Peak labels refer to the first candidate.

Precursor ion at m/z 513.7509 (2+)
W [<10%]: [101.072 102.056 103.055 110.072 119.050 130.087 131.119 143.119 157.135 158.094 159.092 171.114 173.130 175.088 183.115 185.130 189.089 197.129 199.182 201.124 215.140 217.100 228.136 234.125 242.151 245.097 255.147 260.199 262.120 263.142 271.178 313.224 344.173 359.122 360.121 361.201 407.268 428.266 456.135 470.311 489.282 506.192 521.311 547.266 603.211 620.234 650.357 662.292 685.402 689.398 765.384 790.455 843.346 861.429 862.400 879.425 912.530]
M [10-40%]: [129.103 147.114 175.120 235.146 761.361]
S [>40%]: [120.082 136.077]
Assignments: [(147.114, "y1 +K"), (260.199, "y2 +I"), (407.268, "y3 +F"), (521.311, "y4 +N"), (650.357, "y5 +E"), (765.384, "y6 +D"), (879.425, "y7 +N"), (262.120, "b2 +FN"), (506.192, "b4 +DE"), (620.234, "b5 +N"), (129.103, "y1-H2O"), (130.087, "y1-NH3"), (862.400, "y7-NH3"), (360.121, "b3-NH3"), (603.211, "b5-NH3"), (234.125, "a2"), (359.122, "int NDE"), (102.056, "imm(E)"), (120.082, "imm(F)")]
Rank 1: FNDENFIK
Assignment confidence: 99%
Modified residues: none | Elemental formula: C47H67N11O15 | Matched intensity: 45% | Bond coverage: 7 of 7 | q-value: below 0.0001 | From protein: Peptidyl-prolyl cis-trans isomerase (CPR3, Q5ALM6) | Taxon: Candida albicans | Residues the ladder does not order: none

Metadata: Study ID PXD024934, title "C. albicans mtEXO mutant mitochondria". The sample analysed here came from Candida albicans. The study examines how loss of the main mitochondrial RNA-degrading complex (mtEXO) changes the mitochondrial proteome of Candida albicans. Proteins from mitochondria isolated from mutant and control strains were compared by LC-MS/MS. Digested with trypsin. MS instrument: LTQ Orbitrap Elite | fragmentation: HCD.